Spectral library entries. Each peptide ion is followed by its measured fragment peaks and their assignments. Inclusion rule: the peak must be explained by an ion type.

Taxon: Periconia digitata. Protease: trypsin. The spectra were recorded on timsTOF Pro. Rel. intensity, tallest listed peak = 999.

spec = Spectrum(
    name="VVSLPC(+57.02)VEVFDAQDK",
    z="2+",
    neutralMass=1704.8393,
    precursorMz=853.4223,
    peak_list=[(1705.830, 661, "parent"), (1606.767, 31, "y14"), (1507.710, 141, "y13"), (1420.679, 127, "y12"), (1307.586, 999, "y11"), (1050.511, 24, "y9"), (965.501, 13, "b9-H2O"), (951.436, 119, "y8"), (884.458, 16, "b8"), (866.433, 15, "b8-H2O"), (844.420, 22, "parent-H2O(2+)"), (822.397, 28, "y7"), (755.402, 25, "b7"), (723.326, 33, "y6"), (576.258, 40, "y5"), (399.257, 34, "b4"), (381.248, 78, "b4-H2O"), (286.173, 71, "b3"), (268.162, 47, "b3-H2O")]
)
Posterior probability: 99%

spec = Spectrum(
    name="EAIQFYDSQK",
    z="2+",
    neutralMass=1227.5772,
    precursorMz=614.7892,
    peak_list=[(1228.570, 439, "parent"), (1028.508, 252, "y8"), (915.415, 813, "y7"), (897.405, 75, "y7-H2O"), (787.358, 999, "y6"), (640.291, 515, "y5"), (622.283, 54, "y5-H2O"), (514.748, 79, "y8(2+)"), (477.228, 370, "y4"), (458.210, 107, "y7(2+)")]
)
Posterior probability: 99%

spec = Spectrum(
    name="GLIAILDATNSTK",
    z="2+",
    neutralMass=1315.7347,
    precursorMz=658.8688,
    peak_list=[(1069.569, 33, "b11"), (1033.546, 733, "y10"), (1015.539, 28, "y10-H2O"), (962.509, 514, "y9"), (849.424, 999, "y8"), (832.392, 53, "y8-NH3"), (831.417, 14, "y8-H2O"), (736.343, 554, "y7"), (718.329, 80, "y7-H2O"), (621.314, 209, "y6"), (581.395, 33, "b6"), (550.279, 116, "y5"), (533.251, 54, "y5-NH3"), (468.318, 88, "b5"), (402.158, 24, "internal DATN"), (355.235, 187, "b4"), (298.208, 22, "internal LIA"), (284.194, 96, "b3"), (248.156, 29, "y2")]
)
Posterior probability: 99%